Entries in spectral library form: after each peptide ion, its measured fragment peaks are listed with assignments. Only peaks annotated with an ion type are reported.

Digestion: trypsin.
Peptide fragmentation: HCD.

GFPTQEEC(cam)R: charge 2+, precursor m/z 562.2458
101.071 (23) Imm-Q
102.055 (9) Imm-E
120.081 (90) Imm-F
175.119 (35) y_1+
177.102 (75) a_2+
205.097 (11) b_2+
335.147 (16) y_2+
451.194 (10) y_7-H2O++
451.686 (9) y_7-NH3++
460.200 (95) y_7++
464.190 (16) y_3+
593.226 (29) y_4+
721.292 (54) y_5+
822.341 (100) y_6+
901.371 (11) y_7-H2O+
919.397 (80) y_7+
Confidence: high, 99%

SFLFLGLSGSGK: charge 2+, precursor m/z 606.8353
120.081 (100) Imm-F
129.102 (17) y_1-H2O+
130.086 (8) y_1-NH3+
147.113 (13) y_1+
204.135 (8) y_2+
207.113 (62) a_2+
235.107 (46) b_2+
303.171 (7) y_7++
348.190 (33) b_3+
435.221 (24) y_5+
548.298 (11) y_6+
718.414 (34) y_8+
865.479 (32) b_8+
978.551 (12) y_10+
Confidence: high, 99%

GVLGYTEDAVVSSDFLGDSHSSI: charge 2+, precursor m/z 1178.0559
120.080 (15) Imm-F
157.097 (15) b_2+
327.204 (20) b_4+
443.227 (21) y_4+
530.260 (26) y_5+
702.307 (39) y_7+
888.399 (19) b_9-H2O+
906.432 (30) b_9+
962.463 (24) y_9+
1164.497 (31) y_11+
1251.540 (100) y_12+
1350.613 (81) y_13+
1449.680 (33) y_14+
1865.811 (24) y_18+
Confidence: high, 99%

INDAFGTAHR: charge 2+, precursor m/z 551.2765
110.072 (37) Imm-H
112.087 (9) Imm-R-NH3
120.080 (25) Imm-F
145.097 (13) internal TA-CO
158.092 (11) y_1-NH3+
173.092 (20) internal TA
175.119 (58) y_1+
200.138 (8) a_2+
211.107 (13) b_2-NH3+
228.133 (29) b_2+
230.076 (20) internal ND
295.148 (7) y_2-NH3+
301.113 (27) internal NDA
312.178 (8) y_2+
326.132 (10) b_3-NH3+
343.159 (33) b_3+
380.195 (10) y_7++
383.213 (12) y_3+
397.171 (8) b_4-NH3+
414.198 (8) b_4+
484.255 (8) y_4+
541.285 (100) y_5+
542.275 (12) p-H2O++
688.353 (79) y_6+
759.393 (60) y_7+
874.416 (75) y_8+
971.418 (10) y_9-NH3+
988.463 (50) y_9+
Confidence: high, 99%

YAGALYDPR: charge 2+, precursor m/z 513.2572
112.087 (3) Imm-R-NH3
136.076 (69) Imm-Y
158.092 (5) y_1-NH3+
175.119 (28) y_1+
200.104 (3) internal AGA
207.113 (32) a_2+
235.107 (13) b_2+
255.146 (6) y_2-NH3+
272.171 (100) y_2+
292.129 (11) b_3+
550.260 (4) y_4+
646.312 (6) y_5-NH3+
663.344 (5) y_5+
791.403 (15) y_7+
862.439 (7) y_8+
Confidence: high, 99%